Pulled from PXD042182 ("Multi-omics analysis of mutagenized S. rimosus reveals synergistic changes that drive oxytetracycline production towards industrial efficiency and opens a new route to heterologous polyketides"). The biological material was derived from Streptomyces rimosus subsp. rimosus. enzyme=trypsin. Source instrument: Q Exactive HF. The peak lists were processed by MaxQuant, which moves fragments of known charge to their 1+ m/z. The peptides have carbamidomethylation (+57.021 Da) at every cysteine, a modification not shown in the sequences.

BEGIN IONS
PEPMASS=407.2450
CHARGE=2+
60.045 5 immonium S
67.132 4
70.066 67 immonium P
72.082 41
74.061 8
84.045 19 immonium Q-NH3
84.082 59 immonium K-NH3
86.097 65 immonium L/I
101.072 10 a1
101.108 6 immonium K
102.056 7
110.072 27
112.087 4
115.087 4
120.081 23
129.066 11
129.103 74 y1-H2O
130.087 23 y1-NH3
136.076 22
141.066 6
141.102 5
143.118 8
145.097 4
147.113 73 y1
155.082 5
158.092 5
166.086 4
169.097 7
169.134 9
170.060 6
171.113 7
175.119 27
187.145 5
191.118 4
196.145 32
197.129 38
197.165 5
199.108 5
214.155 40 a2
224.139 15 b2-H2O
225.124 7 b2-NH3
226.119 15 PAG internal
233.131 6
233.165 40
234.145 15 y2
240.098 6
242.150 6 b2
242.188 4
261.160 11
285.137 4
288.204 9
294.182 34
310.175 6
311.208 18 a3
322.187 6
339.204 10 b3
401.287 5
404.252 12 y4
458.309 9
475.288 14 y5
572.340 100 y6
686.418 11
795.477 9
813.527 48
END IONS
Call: QLPAGISK
Confidence: almost certain, 98%
Elemental formula: C36H64N10O11
Precursor error: -0.2 ppm
Explained intensity: 55%
Bonds covered: 5 of 7
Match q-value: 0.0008
Protein's organism: Streptomyces rimosus
Residues whose order the peaks leave open: Q1-L2, G5-I6